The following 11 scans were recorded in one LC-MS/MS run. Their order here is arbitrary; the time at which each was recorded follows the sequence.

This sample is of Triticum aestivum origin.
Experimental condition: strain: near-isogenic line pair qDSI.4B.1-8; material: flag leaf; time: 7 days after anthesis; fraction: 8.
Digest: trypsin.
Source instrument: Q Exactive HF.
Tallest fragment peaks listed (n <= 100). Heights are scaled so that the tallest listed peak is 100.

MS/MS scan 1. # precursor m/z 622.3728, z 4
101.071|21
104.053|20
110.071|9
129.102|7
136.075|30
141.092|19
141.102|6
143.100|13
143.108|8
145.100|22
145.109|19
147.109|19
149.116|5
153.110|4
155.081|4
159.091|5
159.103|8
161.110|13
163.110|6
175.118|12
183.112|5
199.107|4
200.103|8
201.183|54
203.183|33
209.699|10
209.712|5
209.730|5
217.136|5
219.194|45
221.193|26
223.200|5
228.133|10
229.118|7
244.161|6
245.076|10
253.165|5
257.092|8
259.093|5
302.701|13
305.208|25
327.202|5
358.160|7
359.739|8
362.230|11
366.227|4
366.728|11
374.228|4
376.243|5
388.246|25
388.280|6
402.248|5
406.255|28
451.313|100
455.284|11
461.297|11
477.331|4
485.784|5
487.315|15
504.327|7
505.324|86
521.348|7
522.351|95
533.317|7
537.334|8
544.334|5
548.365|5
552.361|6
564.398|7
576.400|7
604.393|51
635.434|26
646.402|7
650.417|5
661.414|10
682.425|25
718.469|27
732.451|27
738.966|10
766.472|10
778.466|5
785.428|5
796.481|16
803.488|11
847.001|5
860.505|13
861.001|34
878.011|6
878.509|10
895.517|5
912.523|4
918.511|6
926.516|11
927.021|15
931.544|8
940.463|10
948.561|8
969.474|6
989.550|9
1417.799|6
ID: (itraq8)-TVVQAQK(itraq8)LDEMLAK(itraq8)
Probability: 99%
Other possibilities: none in contention
Marked peaks:
mz,ion
101.071,immonium Q
104.053,immonium M
200.103,int QA
228.133,int VQ
229.118,int LD
245.076,int DE
253.165,y2-NH3++
305.208,whole tag
327.202,int VVQ
358.160,int LDE
406.255,b1
451.313,y1
477.331,a2
487.315,b2-H2O
505.324,b2
522.351,y2
576.400,a3
604.393,b3
635.434,y3
661.414,int K(itraq8)LD
682.425,b7++
732.451,b4
738.966,b8++
766.472,y4
778.466,y8++
796.481,b9++
803.488,b5
861.001,b10++
878.011,y10++
878.509,y10++ 13C
895.517,y5
926.516,b11++
927.021,b11++ 13C
931.544,b6
Retention time: 55.9 min

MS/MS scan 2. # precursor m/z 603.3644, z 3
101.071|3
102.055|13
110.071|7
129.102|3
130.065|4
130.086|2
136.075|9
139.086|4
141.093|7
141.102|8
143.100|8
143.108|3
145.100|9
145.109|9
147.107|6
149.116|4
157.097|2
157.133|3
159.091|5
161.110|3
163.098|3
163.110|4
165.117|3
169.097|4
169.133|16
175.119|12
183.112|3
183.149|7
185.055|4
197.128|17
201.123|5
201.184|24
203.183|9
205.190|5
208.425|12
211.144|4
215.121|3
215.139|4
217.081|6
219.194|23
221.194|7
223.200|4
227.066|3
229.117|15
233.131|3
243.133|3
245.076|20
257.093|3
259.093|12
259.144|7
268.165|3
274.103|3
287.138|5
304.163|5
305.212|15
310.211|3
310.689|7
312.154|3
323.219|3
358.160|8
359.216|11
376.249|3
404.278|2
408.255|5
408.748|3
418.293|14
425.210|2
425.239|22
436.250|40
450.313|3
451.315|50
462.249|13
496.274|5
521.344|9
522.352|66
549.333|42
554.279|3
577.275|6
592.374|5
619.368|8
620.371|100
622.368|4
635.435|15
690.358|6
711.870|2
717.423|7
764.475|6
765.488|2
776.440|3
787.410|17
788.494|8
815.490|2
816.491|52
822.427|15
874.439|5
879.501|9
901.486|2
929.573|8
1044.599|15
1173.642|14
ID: (itraq8)-MIAPVIDELAK(itraq8)
Probability: 99%
Other possibilities: none in contention
Marked peaks:
mz,ion
102.055,immonium E
141.102,int AP-CO
169.097,int AP
169.133,int PV-CO
197.128,int PV
201.123,int ID-CO
215.139,int EL-CO
217.081,int DE-CO
227.066,int DE-H2O
229.117,int ID
243.133,int EL
245.076,int DE
268.165,int APV
305.212,whole tag
310.211,int PVI
358.160,int IDE
408.255,a1
425.239,int PVID
436.250,b1
451.315,y1
522.352,y2
549.333,b2
554.279,int PVIDE
592.374,a3
620.371,b3
635.435,y3
717.423,b4
764.475,y4
788.494,a5
816.491,b5
879.501,y5
929.573,b6
1044.599,b7
1173.642,b8
Retention time: 72.6 min

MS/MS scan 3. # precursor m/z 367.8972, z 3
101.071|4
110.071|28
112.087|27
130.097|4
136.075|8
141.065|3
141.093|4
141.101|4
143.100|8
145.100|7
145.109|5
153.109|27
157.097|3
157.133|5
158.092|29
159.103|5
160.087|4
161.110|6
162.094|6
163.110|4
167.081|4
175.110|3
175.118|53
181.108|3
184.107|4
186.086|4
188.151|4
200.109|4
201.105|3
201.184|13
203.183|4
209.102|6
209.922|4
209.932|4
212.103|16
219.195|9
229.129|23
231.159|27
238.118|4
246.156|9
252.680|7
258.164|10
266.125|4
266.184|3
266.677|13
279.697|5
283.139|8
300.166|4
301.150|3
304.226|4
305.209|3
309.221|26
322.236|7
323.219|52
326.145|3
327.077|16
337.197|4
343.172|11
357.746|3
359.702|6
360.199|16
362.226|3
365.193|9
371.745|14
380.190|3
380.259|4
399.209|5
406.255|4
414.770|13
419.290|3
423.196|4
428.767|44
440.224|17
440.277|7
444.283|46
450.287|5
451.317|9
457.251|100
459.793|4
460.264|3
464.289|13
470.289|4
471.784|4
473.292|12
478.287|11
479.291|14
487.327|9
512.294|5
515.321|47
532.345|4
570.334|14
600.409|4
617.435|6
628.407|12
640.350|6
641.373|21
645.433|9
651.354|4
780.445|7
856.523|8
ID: (itraq8)-RALPNAR
Probability: 99%
Other possibilities: none in contention
Marked peaks:
mz,ion
112.087,immonium R-NH3
158.092,y1-NH3
175.118,y1
184.107,int PN-CO
186.086,int NA
212.103,int PN
229.129,y4++
231.159,b1++
246.156,y2
258.164,b2-NH3++
266.677,b2++
283.139,int PNA
305.209,whole tag
323.219,b3++
343.172,y3-NH3
360.199,y3
362.226,p-NH3+++
371.745,b4++
428.767,b5++
440.224,y4-NH3
457.251,y4
464.289,b6++
515.321,b2-NH3
532.345,b2
570.334,y5
617.435,a3
628.407,b3-NH3
641.373,y6
645.433,b3
856.523,b5
Retention time: 16.8 min

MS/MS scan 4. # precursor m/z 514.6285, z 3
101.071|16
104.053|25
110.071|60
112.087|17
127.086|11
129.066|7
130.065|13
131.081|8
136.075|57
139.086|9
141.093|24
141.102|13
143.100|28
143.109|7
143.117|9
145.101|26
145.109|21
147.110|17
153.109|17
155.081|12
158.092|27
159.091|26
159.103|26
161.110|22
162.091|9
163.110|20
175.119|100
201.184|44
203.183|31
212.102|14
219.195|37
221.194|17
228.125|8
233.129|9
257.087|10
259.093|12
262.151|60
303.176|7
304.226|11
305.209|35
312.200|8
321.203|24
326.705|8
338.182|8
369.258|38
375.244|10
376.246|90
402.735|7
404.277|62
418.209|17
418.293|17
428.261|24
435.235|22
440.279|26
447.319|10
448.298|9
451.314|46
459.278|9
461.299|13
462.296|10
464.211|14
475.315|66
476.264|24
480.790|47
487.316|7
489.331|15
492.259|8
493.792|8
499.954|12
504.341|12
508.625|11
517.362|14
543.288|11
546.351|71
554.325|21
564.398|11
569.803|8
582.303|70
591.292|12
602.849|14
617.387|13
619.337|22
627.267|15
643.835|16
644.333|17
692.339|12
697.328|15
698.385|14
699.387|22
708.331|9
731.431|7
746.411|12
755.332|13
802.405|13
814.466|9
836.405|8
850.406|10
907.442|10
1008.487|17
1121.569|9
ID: (itraq8)-VITARDFPYR
Probability: 99%
Other possibilities: none in contention
Marked peaks:
mz,ion
112.087,immonium R-NH3
136.075,immonium Y
158.092,y1-NH3
175.119,y1
305.209,whole tag
338.182,y2
404.277,b1
418.209,y3-NH3
435.235,y3
480.790,b6++
508.625,p-H2O+++
517.362,b2
554.325,b7++
569.803,y9++
582.303,y4
602.849,b8++
697.328,y5
836.405,y6-NH3
907.442,y7-NH3
1008.487,y8-NH3
1121.569,y9-NH3
Retention time: 41.5 min

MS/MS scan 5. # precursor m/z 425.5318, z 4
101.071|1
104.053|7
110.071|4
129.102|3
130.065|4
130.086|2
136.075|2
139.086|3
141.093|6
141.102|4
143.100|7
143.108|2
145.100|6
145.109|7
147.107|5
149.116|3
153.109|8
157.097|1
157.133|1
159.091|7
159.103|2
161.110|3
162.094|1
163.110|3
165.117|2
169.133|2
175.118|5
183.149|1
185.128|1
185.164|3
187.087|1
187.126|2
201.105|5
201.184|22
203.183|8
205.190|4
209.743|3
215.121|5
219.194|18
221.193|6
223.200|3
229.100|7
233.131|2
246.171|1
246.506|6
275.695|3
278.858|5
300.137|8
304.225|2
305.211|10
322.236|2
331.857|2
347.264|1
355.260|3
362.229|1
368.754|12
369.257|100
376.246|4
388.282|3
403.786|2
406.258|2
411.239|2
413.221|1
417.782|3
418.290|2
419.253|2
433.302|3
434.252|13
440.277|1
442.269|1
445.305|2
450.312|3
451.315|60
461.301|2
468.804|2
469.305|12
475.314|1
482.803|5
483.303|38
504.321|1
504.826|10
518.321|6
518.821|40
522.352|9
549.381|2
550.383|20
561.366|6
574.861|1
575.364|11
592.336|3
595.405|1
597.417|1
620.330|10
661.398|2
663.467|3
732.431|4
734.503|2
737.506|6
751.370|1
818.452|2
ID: (itraq8)-K(itraq8)PMALVK(itraq8)
Probability: 99%
Other possibilities: none in contention
Marked peaks:
mz,ion
104.053,immonium M
157.133,int AL-CO
185.128,int AL
201.105,int PM-CO
229.100,int PM
275.695,y2++
300.137,int PMA
305.211,whole tag
369.257,b1++
413.221,int PMAL
417.782,b2++
433.302,y1-H2O
451.315,y1
483.303,b3++
518.821,b4++
550.383,y2
575.364,b5++
663.467,y3
734.503,y4
737.506,b1
Retention time: 32.2 min

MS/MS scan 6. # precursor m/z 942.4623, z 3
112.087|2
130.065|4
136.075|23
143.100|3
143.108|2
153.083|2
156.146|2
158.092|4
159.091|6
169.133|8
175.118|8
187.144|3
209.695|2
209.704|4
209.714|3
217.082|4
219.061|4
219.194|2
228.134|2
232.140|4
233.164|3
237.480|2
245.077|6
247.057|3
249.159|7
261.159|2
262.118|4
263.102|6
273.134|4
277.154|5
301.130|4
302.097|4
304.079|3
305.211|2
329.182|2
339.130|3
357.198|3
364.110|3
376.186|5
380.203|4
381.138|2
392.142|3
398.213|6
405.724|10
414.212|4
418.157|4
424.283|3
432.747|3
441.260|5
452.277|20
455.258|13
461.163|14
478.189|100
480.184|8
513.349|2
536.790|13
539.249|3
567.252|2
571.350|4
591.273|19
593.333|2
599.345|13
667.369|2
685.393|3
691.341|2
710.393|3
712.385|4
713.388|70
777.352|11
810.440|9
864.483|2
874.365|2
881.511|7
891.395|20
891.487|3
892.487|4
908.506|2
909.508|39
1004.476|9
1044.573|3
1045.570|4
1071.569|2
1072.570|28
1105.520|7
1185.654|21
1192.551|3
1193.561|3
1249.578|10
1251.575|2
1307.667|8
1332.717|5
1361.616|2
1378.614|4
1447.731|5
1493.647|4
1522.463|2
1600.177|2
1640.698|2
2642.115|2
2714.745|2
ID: (itraq8)-FFNPVYLFDEGSTINWIPC(mmts)GR
Probability: 99%
Other possibilities: none in contention
Marked peaks:
mz,ion
112.087,immonium R-NH3
136.075,immonium Y
158.092,y1-NH3
159.091,immonium W
175.118,y1
217.082,int DE-CO
219.061,int PC(mmts)-CO
228.134,int IN
232.140,y2
233.164,int LF-CO
245.077,int DE
247.057,int PC(mmts)
249.159,int YL-CO
261.159,int LF
262.118,int FN
263.102,int FD
273.134,int NW-CO
277.154,int YL
301.130,int NW
302.097,int DEG
304.079,int PC(mmts)G
305.211,whole tag
329.182,int TIN
364.110,y3-NH3
376.186,int LFD
381.138,y3
392.142,int FDE
414.212,int INW
424.283,a1
452.277,b1
461.163,y4-NH3
478.189,y4
539.249,int YLFD
571.350,a2
591.273,y5
599.345,b2
685.393,a3
713.388,b3
777.352,y6
810.440,b4
874.365,y7-NH3
881.511,a5
891.395,y7
891.487,b5-H2O
892.487,b5-NH3
909.508,b5
1004.476,y8
1044.573,a6
1045.570,a6 13C
1072.570,b6
1105.520,y9
1185.654,b7
1192.551,y10
1193.561,y10 13C
1249.578,y11
1332.717,b8
1378.614,y12
1447.731,b9
1493.647,y13
1640.698,y14
Retention time: 77.9 min

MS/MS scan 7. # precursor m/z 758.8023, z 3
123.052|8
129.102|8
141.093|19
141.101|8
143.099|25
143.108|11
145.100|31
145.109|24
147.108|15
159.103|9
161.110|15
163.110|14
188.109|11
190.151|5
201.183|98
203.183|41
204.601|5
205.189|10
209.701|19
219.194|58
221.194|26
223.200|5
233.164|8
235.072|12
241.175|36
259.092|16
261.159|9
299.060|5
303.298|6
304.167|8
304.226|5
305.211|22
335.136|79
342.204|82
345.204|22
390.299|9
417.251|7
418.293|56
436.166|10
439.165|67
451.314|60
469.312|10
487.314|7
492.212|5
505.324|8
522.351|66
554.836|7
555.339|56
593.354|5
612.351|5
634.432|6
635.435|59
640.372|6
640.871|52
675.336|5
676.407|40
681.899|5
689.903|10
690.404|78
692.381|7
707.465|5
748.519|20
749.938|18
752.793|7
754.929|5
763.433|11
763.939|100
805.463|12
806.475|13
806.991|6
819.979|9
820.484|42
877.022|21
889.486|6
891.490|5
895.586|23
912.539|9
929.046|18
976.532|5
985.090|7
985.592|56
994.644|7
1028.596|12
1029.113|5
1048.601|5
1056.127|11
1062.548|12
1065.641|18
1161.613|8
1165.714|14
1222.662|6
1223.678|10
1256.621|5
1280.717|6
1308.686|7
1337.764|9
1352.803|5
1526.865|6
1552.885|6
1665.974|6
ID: (itraq8)-ISK(itraq8)GDGGGVFILAK(itraq8)
Probability: 99%
Other possibilities: none in contention
Marked peaks:
mz,ion
305.211,whole tag
390.299,a1
418.293,b1
451.314,y1
469.312,b3++
487.314,b2-H2O
505.324,b2
522.351,y2
555.339,b5++
635.435,y3
640.871,b8++
690.404,b9++
692.381,int SK(itraq8)GD
748.519,y4
752.793,p-H2O+++
754.929,b10-H2O++
763.939,b10++
820.484,b11++
877.022,b12++
895.586,y5
912.539,b13++
929.046,y13++
994.644,b4
1165.714,y9
1337.764,y11
1526.865,b10
Retention time: 52.0 min

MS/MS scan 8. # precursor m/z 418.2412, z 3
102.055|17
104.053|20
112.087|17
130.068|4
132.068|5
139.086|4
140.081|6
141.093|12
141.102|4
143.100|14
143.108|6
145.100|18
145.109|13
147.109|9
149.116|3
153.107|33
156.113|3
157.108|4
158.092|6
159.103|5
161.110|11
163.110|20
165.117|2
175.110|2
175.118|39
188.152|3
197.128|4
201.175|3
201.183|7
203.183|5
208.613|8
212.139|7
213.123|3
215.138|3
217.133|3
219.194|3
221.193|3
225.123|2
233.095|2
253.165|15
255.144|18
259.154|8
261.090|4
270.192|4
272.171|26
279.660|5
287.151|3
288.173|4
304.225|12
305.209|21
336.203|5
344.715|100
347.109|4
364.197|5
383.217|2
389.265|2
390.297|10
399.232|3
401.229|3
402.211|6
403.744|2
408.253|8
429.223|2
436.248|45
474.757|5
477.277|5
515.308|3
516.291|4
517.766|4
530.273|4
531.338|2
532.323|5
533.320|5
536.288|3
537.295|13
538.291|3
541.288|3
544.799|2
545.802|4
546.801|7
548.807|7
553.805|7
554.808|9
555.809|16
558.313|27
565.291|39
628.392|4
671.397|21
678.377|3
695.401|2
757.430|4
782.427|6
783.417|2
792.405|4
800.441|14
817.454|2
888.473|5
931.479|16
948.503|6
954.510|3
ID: (itraq8)-MELRFPR
Probability: 98%
Other possibilities: none in contention
Marked peaks:
mz,ion
102.055,immonium E
104.053,immonium M
112.087,immonium R-NH3
157.108,y1-H2O
158.092,y1-NH3
175.118,y1
255.144,y2-NH3
270.192,int LR
272.171,y2
279.660,y4-NH3++
288.173,y4++
336.203,y5-NH3++
344.715,y5++
399.232,int ELR
401.229,y3-H2O
402.211,y3-NH3
408.253,a1
436.248,b1
537.295,a2
558.313,y4-NH3
565.291,b2
671.397,y5-NH3
678.377,b3
800.441,y6-NH3
Retention time: 38.1 min

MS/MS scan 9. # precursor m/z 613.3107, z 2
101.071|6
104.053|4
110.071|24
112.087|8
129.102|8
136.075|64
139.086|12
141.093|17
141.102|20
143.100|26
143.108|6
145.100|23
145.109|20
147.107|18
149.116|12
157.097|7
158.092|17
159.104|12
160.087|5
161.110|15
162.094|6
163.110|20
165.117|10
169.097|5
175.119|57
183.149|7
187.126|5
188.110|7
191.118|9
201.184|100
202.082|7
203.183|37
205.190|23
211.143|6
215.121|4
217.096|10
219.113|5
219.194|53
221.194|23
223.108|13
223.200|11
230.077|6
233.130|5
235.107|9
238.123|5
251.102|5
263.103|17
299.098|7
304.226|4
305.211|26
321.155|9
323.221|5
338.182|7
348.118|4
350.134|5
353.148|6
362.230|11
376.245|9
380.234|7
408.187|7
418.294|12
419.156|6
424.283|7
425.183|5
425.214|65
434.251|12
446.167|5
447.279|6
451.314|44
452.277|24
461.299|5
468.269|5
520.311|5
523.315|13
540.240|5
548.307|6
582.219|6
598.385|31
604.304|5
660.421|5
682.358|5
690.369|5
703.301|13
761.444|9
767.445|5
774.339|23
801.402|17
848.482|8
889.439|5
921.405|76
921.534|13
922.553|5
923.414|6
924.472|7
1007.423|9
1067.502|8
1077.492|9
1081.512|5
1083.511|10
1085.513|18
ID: (itraq8)-FAYDSYR
Probability: 99%
Other possibilities: none in contention
Marked peaks:
mz,ion
112.087,immonium R-NH3
136.075,immonium Y
158.092,y1-NH3
175.119,y1
305.211,whole tag
321.155,y2-NH3
338.182,y2
350.134,int AYD
408.187,y3-NH3
424.283,a1
425.214,y3
452.277,b1
523.315,b2
540.240,y4
604.304,p-H2O++
703.301,y5
774.339,y6
801.402,b4
Retention time: 33.7 min

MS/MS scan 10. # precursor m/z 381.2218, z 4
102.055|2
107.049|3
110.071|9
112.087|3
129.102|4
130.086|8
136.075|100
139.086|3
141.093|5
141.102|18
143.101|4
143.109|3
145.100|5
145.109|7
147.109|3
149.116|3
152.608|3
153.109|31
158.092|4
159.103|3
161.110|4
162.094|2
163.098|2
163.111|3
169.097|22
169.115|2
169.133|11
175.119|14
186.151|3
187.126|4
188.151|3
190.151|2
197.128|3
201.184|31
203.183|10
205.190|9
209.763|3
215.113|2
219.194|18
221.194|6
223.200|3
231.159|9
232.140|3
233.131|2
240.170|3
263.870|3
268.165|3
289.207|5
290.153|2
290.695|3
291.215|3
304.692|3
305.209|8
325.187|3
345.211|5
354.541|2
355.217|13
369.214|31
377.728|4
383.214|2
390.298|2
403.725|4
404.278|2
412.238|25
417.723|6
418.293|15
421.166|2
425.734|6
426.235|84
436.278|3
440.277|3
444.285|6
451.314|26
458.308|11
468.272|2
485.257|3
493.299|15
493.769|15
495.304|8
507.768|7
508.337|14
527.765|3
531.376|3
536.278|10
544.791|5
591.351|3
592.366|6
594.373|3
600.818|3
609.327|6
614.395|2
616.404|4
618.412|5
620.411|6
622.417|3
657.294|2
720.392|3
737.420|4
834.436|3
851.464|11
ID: (itraq8)-RFENYGK(itraq8)
Probability: 99%
Other possibilities: none in contention
Marked peaks:
mz,ion
102.055,immonium E
112.087,immonium R-NH3
136.075,immonium Y
231.159,b1++
304.692,b2++
305.209,whole tag
369.214,b3++
417.723,b4-NH3++
426.235,b4++
451.314,y1
507.768,b5++
508.337,y2
527.765,b6-NH3++
536.278,b6++
591.351,b2-NH3
720.392,b3-NH3
737.420,b3
834.436,b4-NH3
851.464,b4
Retention time: 22.9 min

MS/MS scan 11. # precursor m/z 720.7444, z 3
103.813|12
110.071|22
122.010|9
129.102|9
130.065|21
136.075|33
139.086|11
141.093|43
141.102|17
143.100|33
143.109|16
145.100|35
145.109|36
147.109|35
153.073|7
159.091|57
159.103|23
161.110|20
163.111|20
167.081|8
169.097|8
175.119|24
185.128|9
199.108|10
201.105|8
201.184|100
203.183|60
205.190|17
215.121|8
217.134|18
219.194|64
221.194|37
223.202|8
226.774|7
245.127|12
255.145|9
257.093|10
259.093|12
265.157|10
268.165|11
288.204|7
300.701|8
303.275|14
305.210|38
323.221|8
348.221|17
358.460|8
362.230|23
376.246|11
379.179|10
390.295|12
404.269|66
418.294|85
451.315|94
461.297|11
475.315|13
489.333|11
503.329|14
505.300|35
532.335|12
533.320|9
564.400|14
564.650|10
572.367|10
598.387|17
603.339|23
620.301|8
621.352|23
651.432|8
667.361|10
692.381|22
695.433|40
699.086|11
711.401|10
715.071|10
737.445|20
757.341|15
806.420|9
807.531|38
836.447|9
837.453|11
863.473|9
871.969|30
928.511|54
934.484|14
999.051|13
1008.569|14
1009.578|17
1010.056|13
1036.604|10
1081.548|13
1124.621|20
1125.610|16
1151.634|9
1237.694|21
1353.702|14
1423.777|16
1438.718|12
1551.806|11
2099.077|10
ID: (itraq8)-IATFWIDSDSRLK(itraq8)
Probability: 99%
Other possibilities: none in contention
Marked peaks:
mz,ion
159.091,immonium W
305.210,whole tag
390.295,a1
404.269,y4++
418.294,b1
451.315,y1
489.333,b2
505.300,y6++
564.400,y2
572.367,b3-H2O
715.071,p-NH3+++
737.445,b4
807.531,y4
836.447,y11++
871.969,y12++
1009.578,y6
1036.604,b6
1124.621,y7
1151.634,b7
1237.694,y8
1353.702,b9
1423.777,y9
Retention time: 68.0 min